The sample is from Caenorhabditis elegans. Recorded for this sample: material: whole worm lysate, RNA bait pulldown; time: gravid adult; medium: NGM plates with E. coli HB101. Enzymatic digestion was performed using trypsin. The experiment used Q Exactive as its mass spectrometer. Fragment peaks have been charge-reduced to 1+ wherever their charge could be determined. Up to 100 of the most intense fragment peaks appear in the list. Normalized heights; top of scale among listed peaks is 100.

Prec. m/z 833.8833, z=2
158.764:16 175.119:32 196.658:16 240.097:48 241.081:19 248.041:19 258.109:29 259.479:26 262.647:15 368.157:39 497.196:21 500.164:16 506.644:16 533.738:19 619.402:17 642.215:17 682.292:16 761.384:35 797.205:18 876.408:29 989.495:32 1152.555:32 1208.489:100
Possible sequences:
  EQQEYLDEGLEWK 0.90
Share of listed intensity explained: 45%; Backbone bonds with an ion: 5 of 12; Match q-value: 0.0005; Protein match: Non-muscle myosin heavy chain II (nmy-2, Q22869); Protein positions: 508-520; Taxon: Caenorhabditis elegans; Precursor neutral mass: 1665.752 Da; Order taken from the database: E1-Q2, Q3-E4, E8-K13
Identified fragments: b2-H2O+ at 240.097 | b2-NH3+ at 241.081 | b2+ at 258.109 | b3-H2O+ at 368.157 | b4-H2O+ at 497.196 | y6+ at 761.384 | y7+ at 876.408 | y8+ at 989.495 | y9+ at 1152.555